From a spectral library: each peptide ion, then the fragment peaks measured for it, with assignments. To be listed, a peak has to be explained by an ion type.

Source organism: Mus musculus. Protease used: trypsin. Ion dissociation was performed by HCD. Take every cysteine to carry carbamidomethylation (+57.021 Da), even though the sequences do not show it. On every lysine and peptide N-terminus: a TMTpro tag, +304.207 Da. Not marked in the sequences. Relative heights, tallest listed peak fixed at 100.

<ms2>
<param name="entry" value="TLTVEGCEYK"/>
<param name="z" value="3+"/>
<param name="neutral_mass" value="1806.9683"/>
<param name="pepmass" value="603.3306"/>
<masses>136.076 173.128 190.064 201.123 218.059 229.118 262.086 290.080 305.214 307.695 329.091 347.102 406.262 443.227 451.320 501.336 519.347 592.399 614.383 620.394 691.467 701.451 719.462 725.413 743.425 820.508 848.504 885.442 903.457 905.526 960.478 1037.561 1065.553 1089.518 1194.599</masses>
<heights>24 4 4 4 11 5 5 11 6 4 10 8 11 3 100 2 16 3 100 60 5 15 64 10 37 4 39 2 8 30 15 2 4 4 9</heights>
<ion>"imm. Y" "int(TV-CO)" "int(GC-CO)" "int(TV)" "int(GC)" "int(VE)" "int(CE-CO)" "int(CE)" "whole tag" "y2++" "int(EGC-H2O)" "int(EGC)" "b1" "y4-H2O++" "y1" "b2-H2O" "b2" "a3" "y2" "b3" "a4" "b4-H2O" "b4" "y3-H2O" "y3" "a5" "b5" "y4-H2O" "y4" "b6" "y5" "a7" "b7" "y6" "b8"</ion>
</ms2>
Match probability: 99%

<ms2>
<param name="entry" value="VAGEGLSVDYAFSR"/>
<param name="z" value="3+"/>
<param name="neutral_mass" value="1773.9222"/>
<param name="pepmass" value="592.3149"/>
<masses>120.081 136.076 143.118 158.092 159.113 169.097 171.113 175.119 183.113 187.071 187.108 201.123 207.113 215.103 235.108 240.134 244.093 245.124 251.103 258.109 258.145 262.151 279.098 302.135 305.214 350.135 376.288 392.193 404.283 409.220 463.230 475.321 480.257 532.342 633.390 643.320 661.385 690.411 700.396 718.406 740.336 741.323 758.347 803.496 831.490 857.415 900.512 918.522 926.436 944.447 1057.532 1114.548 1132.618</masses>
<heights>4 13 6 3 23 1 1 10 3 9 8 2 2 2 2 9 3 4 5 2 3 6 3 6 3 4 5 3 22 12 1 19 16 20 4 45 28 2 4 100 2 2 73 6 17 25 21 7 4 52 2 2 4</heights>
<ion>"imm. F" "imm. Y" "int(GL-CO)" "y1-NH3" "int(SV-CO)" "int(SV-H2O)" "int(GL)" "y1" "int(LS-H2O)" "int(GE)" "int(SV)" "int(LS)" "int(YA-CO)" "int(VD)" "int(YA)" "int(GLS-H2O)" "int(GEG)" "y2-NH3" "int(DY-CO)" "int(AGE)" "int(GLS)" "y2" "int(DY)" "int(SVD)" "whole tag" "int(DYA)" "a1" "y3-NH3" "b1" "y3" "y4-NH3" "b2" "y4" "b3" "a4" "y5" "b4" "a5" "b5-H2O" "b5" "y6-H2O" "y6-NH3" "y6" "a6" "b6" "y7" "b7-H2O" "b7" "y8-H2O" "y8" "y9" "y10" "b9"</ion>
</ms2>
Match probability: 99%

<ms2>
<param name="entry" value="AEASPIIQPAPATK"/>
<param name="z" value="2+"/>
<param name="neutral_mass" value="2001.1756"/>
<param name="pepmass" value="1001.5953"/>
<masses>305.215 348.256 376.251 451.321 477.302 505.294 552.368 576.332 635.368 645.353 663.362 702.448 720.457 760.417 791.494 845.506 870.535 873.499 888.547 986.583 998.594 999.582 1016.606 1114.642 1129.687 1130.698 1282.737 1339.827</masses>
<heights>13 7 32 29 5 22 25 38 12 12 73 9 100 6 10 9 6 43 81 40 14 26 12 38 8 11 9 8</heights>
<ion>"whole tag" "a1" "b1" "y1" "a2" "b2" "y2" "b3" "a4" "b4-H2O" "b4" "y4-H2O" "y4" "b5" "y5" "a6" "y6-H2O" "b6" "y6" "b7" "y7-H2O" "y7-NH3" "y7" "b8" "y8" "y8 13C" "b10" "y10"</ion>
</ms2>
Match probability: 99%